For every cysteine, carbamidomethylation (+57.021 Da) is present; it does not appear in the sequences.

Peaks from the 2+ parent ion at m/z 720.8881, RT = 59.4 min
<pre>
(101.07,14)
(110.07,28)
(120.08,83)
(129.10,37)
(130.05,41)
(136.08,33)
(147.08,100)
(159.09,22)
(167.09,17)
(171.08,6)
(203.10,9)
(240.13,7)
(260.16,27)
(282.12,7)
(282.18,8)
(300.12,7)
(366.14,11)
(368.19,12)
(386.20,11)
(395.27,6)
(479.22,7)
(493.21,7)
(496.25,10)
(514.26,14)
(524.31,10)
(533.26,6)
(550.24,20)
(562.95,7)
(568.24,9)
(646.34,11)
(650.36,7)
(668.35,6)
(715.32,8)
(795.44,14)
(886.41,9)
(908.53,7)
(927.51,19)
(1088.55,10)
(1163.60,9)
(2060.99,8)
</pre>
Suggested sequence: GAGSLQPLALEGSLQ
Estimated probability: 90%
Mods: none
Chemical formula: C62H105N17O22
Mass error: -0.3 ppm
Species: Homo sapiens
Neutral mass: 1439.762 Da
Stretches of unproven order: G1-L5, P7-A9, E11-S13
Peak labels: 147.08 = y(1) | 260.16 = y(2) | 533.26 = y(5) | 646.34 = y(6) | 927.51 = y(9) | 386.20 = b(5) | 514.26 = b(6) | 795.44 = b(9) | 130.05 = y(1)-NH3 | 368.19 = b(5)-H2O | 496.25 = b(6)-H2O | 1163.60 = b(13)-H2O | 101.07 = a(2) | 282.18 = internal PLA | 395.27 = internal PLAL | 524.31 = internal PLALE

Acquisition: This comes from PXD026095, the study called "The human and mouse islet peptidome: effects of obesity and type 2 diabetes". Species listed for the study: Homo sapiens and Mus musculus. The peptides under study were measured in the absence of a protease digestion step. Measured on Q Exactive.